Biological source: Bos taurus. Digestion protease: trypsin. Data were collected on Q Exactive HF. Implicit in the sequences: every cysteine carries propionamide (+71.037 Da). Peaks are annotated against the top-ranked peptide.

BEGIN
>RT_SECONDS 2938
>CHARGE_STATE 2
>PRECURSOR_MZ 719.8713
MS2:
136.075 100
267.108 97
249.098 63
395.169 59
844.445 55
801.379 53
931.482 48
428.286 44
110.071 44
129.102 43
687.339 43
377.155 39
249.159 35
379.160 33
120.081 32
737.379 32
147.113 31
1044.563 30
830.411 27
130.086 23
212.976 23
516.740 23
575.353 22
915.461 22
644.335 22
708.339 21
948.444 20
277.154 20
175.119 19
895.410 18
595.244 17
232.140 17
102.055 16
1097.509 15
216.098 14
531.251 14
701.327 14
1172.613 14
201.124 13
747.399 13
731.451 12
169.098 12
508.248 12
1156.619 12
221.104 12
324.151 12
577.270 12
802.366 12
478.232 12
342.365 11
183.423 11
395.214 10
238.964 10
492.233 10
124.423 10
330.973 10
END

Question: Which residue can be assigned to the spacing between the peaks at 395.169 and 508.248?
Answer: The two peaks differ by 113.079; this matches leucine or isoleucine (L/I), residue mass 113.084.

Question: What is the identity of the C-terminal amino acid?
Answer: Lysine (K).

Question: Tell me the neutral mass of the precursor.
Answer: 1437.728 Da, which is the difference m/z − 1.00728 multiplied by 2.

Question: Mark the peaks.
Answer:
* 147.113 = y1
* 428.286 = y4
* 575.353 = y5
* 747.399 = y7
* 844.445 = y8
* 931.482 = y9
* 1044.563 = y10
* 1172.613 = y11
* 267.108 = b2
* 395.169 = b3
* 508.248 = b4
* 129.102 = y1-H2O
* 130.086 = y1-NH3
* 249.098 = b2-H2O
* 377.155 = b3-H2O
* 577.270 = b5-H2O
* 102.055 = a1
* 169.098 = int(PA)
* 201.124 = int(IS)
* 110.071 = H immonium
* 120.081 = F immonium

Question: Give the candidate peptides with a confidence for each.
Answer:
- EHQISPGDFPALK (almost certain, 99%)
Likely also present: NTYIFPPEPSM(+15.99)K, charge 2, m/z 720.35; its peaks: b2 216.098, b3 379.160, y4 478.232, y7 801.379, y8 948.444